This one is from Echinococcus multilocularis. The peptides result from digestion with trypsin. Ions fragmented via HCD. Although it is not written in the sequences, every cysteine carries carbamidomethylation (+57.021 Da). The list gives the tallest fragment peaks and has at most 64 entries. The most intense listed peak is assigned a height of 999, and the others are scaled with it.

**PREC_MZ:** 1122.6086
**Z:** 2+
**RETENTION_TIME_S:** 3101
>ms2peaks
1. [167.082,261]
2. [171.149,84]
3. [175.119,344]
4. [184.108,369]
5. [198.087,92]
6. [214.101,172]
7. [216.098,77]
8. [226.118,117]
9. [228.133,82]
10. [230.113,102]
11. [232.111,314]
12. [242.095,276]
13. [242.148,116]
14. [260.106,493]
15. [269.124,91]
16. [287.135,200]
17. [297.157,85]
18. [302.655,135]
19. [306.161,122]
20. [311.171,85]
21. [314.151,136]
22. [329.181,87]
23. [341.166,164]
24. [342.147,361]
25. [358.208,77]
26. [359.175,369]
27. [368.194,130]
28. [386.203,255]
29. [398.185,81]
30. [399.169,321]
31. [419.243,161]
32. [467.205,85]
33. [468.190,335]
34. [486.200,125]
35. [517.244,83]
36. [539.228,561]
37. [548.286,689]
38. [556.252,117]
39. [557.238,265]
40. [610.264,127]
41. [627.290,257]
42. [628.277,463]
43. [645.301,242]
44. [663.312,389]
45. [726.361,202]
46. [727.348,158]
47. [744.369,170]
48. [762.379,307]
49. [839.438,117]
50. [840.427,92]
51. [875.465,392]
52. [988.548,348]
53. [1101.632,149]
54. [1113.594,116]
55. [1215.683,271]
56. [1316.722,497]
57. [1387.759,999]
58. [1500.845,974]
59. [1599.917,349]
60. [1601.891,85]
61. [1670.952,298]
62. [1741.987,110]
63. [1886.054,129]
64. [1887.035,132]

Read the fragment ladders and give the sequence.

A neutral mass of 2243.203 Da follows from the precursor at m/z 1122.6086 with charge 2+.

y series | from C-terminus | start H2O + H+ (19.018):
y1 175.119: +156.101 = R
y2 306.161: +131.042 = M
y3 419.243: +113.082 = L/I
y4 548.286: +129.043 = E
y5 663.312: +115.026 = D
y6 762.379: +99.067 = V
y7 875.465: +113.086 = L/I
y8 988.548: +113.083 = L/I
y9 1101.632: +113.084 = L/I
y10 1215.683: +114.051 = N
y11 1316.722: +101.039 = T
y12 1387.759: +71.037 = A
y13 1500.845: +113.086 = L/I
y14 1599.917: +99.072 = V
y15 1670.952: +71.035 = A
y16 1741.987: +71.035 = A
y18 1886.054: +144.067 = a gap that fits G + S (order open)
From: last y ion; to: whole peptide (MH+); difference: 358.16 = an unassigned stretch

b ladder, starting at 1.007 for a proton, read from the N-terminus:
b2 260.106: +259.099 = a gap that fits C(+57.02) + V, or M + Q (order open)
b3 359.175: +99.069 = V
b ion 645.301: +286.126 = an unassigned stretch
b ion 744.369: +99.068 = V

Combined: <gap 259.099>V<gap 144.067>AAVLATNLLLVDELMR. These steps give only the mass of each gap. L stands for leucine or isoleucine, which have the same mass.

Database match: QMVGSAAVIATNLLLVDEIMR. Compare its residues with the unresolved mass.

The gap of 259.099 is QM, calculated 259.099.
The gap of 144.067 is GS, calculated 144.053.
Calculated mass 2243.202 Da; observed 2243.203 Da.

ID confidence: almost certain
Peak assignments: [(175.12, "y1"), (306.16, "y2"), (419.24, "y3"), (548.29, "y4"), (663.31, "y5"), (762.38, "y6"), (875.47, "y7"), (988.55, "y8"), (1101.63, "y9"), (1215.68, "y10"), (1316.72, "y11"), (1387.76, "y12"), (1500.85, "y13"), (1599.92, "y14"), (1670.95, "y15"), (1741.99, "y16"), (1886.05, "y18"), (260.11, "b2"), (359.18, "b3"), (645.30, "b7"), (744.37, "b8"), (242.10, "b2-H2O"), (341.17, "b3-H2O"), (342.15, "b3-NH3"), (398.19, "b4-H2O"), (399.17, "b4-NH3"), (486.20, "b5-NH3"), (556.25, "b6-H2O"), (557.24, "b6-NH3"), (627.29, "b7-H2O"), (628.28, "b7-NH3"), (726.36, "b8-H2O"), (727.35, "b8-NH3"), (839.44, "b9-H2O"), (840.43, "b9-NH3"), (232.11, "a2"), (1113.59, "prec-H2O²⁺"), (198.09, "int TN-H2O"), (216.10, "int TN"), (228.13, "int NL"), (230.11, "int SAA"), (242.15, "int AAV"), (269.12, "int ATN-H2O"), (287.14, "int ATN"), (311.17, "int TNL-H2O"), (329.18, "int TNL")]